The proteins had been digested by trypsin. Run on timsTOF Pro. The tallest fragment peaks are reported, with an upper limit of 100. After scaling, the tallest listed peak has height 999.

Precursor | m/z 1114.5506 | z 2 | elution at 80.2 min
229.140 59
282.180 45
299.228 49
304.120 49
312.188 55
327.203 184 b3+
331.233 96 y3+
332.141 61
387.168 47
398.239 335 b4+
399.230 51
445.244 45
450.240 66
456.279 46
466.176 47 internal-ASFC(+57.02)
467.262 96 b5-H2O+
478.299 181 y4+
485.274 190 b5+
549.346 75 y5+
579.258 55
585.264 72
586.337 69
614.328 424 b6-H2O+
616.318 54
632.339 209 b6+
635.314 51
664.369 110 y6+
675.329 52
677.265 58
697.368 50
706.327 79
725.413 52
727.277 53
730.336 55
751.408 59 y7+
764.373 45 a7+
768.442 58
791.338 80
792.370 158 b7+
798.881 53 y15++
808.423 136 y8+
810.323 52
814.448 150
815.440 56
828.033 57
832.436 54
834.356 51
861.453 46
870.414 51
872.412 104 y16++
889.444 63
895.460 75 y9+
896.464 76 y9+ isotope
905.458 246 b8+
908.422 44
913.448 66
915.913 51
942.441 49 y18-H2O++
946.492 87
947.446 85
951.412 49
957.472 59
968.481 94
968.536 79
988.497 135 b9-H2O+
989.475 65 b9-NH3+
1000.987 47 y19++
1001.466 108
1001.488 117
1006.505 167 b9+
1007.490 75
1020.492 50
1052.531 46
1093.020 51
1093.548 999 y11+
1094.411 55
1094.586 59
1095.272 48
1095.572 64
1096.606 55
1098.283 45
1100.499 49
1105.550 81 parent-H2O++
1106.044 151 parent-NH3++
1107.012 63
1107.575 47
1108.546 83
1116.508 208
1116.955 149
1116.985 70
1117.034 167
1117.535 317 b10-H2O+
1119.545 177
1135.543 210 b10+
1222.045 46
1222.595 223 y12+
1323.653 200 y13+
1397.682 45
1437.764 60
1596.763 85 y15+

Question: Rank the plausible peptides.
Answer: NLVASFC(+57.02)LTEPTSGSDAFALK
Certainty: 0.99

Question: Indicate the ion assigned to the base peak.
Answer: Ion: y11+. m/z: 1093.548. Corresponds to the last 11 residues (PTSGSDAFALK), charge 1+.

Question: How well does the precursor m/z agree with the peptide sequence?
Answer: Error in ppm: +1.6 (calculated m/z 1114.5488).

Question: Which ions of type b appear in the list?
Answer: b3, b4, b5, b6, b7, b8, b9 and b10.